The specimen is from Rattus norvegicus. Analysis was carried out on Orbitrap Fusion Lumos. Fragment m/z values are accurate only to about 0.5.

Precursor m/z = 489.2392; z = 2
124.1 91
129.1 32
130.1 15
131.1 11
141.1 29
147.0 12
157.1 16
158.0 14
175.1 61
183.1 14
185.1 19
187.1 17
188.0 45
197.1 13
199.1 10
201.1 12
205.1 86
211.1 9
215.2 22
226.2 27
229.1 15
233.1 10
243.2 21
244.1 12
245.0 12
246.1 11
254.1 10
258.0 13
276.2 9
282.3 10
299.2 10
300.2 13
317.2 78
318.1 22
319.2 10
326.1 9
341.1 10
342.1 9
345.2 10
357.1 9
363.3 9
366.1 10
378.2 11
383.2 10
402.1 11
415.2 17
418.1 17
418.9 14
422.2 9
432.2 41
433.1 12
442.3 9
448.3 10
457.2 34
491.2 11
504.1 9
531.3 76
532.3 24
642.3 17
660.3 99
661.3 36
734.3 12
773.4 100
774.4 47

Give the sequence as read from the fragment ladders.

In neutral form, the 2+ precursor at m/z 489.2392 has a mass of 976.464 Da.

y ladder from the C-terminus, baseline water + proton = 19.018:
y1 175.1: +156.1 = R
y2 246.1: +71.0 = A
y3 317.2: +71.1 = A
y4 432.2: +115.0 = D
y5 531.3: +99.1 = V
y6 660.3: +129.0 = E
y7 773.4: +113.1 = L/I
Final y -> MH+: 204.1 = perhaps C + T, or F + G, or G + M(+15.99) (order unknown)

b ladder from the N-terminus, baseline proton = 1.007:
b2 205.1: +204.1 = perhaps C + T, or F + G, or G + M(+15.99) (order unknown)
b3 318.1: +113.0 = L/I

Reading, N- to C-terminus: [gap 204.1]LEVDAAR (unresolved stretches are given as masses). Mass does not tell L from I, so L stands for either.

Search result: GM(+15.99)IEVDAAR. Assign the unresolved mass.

204.1 Da is GM(+15.99), whose residues add up to 204.057.
Whole peptide: calculated 976.465 Da, measured 976.464.

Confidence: 99%
Fragment matches:
175.1  y1
246.1  y2
317.2  y3
432.2  y4
531.3  y5
660.3  y6
773.4  y7
205.1  b2
318.1  b3
157.1  y1-H2O
229.1  y2-NH3
415.2  y4-NH3
642.3  y6-H2O
187.1  b2-H2O
300.2  y3-NH3 or b3-H2O
433.1  y4 M+1
532.3  y5 M+1
774.4  y7 M+1